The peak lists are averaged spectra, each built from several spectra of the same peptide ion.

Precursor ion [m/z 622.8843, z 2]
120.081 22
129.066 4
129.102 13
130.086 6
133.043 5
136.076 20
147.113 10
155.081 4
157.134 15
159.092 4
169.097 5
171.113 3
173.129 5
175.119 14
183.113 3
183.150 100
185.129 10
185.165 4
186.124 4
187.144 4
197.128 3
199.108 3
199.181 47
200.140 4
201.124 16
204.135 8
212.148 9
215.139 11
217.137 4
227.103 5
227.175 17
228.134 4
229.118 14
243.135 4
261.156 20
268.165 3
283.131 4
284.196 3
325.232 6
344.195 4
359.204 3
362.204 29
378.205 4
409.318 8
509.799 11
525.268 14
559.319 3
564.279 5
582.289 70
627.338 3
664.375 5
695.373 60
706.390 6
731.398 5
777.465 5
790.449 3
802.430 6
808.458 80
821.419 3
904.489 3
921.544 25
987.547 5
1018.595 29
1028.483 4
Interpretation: LLPLLIGYTGGK
Chance of being right: 99%
Close rivals: -
Molecular formula: C60H101N13O15; Theoretical neutral mass: 1243.7540 Da; Protein: PTS system mannitol-specific EIICBA component (mtlA, P00550); Protein positions: 59-70; Order not fixed by the main ion series: none
Labelled peaks:
120.081 22 none
129.066 4 none
129.102 13 y1-H2O
130.086 6 y1-NH3
133.043 5 none
136.076 20 Imm-Y
147.113 10 y1
155.081 4 none
157.134 15 none
159.092 4 none
169.097 5 none
171.113 3 internal IG
173.129 5 none
175.119 14 none
183.113 3 none
183.150 100 none
185.129 10 none
185.165 4 none
186.124 4 y2-H2O
187.144 4 none
197.128 3 none
199.108 3 none
199.181 47 a2
200.140 4 none
201.124 16 none
204.135 8 y2
212.148 9 none
215.139 11 none
217.137 4 none
227.103 5 none
227.175 17 b2
228.134 4 none
229.118 14 none
243.135 4 none
261.156 20 y3
268.165 3 none
283.131 4 y6-NH3(2+)
284.196 3 internal LIG
325.232 6 none
344.195 4 y4-H2O
359.204 3 none
362.204 29 y4
378.205 4 none
409.318 8 none
509.799 11 y10(2+)
525.268 14 y5
559.319 3 none
564.279 5 y6-H2O
582.289 70 y6
627.338 3 none
664.375 5 none
695.373 60 y7
706.390 6 none
731.398 5 none
777.465 5 none
790.449 3 y8-H2O
802.430 6 none
808.458 80 y8
821.419 3 none
904.489 3 none
921.544 25 y9
987.547 5 none
1018.595 29 y10
1028.483 4 none

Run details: The sample originates from Escherichia coli. Ions fragmented via HCD.